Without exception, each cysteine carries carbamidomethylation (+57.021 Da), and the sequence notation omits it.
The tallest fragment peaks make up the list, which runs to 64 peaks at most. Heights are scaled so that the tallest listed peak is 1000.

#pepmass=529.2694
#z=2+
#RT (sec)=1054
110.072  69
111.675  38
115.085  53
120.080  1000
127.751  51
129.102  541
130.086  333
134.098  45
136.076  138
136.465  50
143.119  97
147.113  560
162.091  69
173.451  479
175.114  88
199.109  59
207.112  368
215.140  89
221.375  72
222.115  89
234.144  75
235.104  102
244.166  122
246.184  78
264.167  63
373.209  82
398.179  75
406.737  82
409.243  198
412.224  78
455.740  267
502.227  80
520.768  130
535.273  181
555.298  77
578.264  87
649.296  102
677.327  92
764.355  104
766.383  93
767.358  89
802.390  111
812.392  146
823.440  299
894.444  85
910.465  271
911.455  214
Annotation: 147.113 [y1]; 246.184 [y2]; 409.243 [y3]; 823.440 [y7]; 412.224 [y7^2]; 910.465 [y8]; 455.740 [y8^2]; 235.104 [b2]; 649.296 [b6]; 129.102 [y1-H2O]; 130.086 [y1-NH3]; 207.112 [a2]; 120.080 [imm. F]; 136.076 [imm. Y]
Matches:
* FSGNKDYVK: very likely, 95%
PTMs: none; Mass error: +0.2 ppm; Explained intensity: 56%; Bond coverage: 5 of 8; Taxon: Fusobacterium nucleatum; Precursor neutral mass: 1056.524 Da

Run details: The sample analysed here came from Fusobacterium nucleatum subsp. nucleatum ATCC 23726. Sample details: strain: ATCC 23726. Proteolysis: trypsin. The measurements used Orbitrap Fusion as the mass spectrometer and HCD for fragmentation.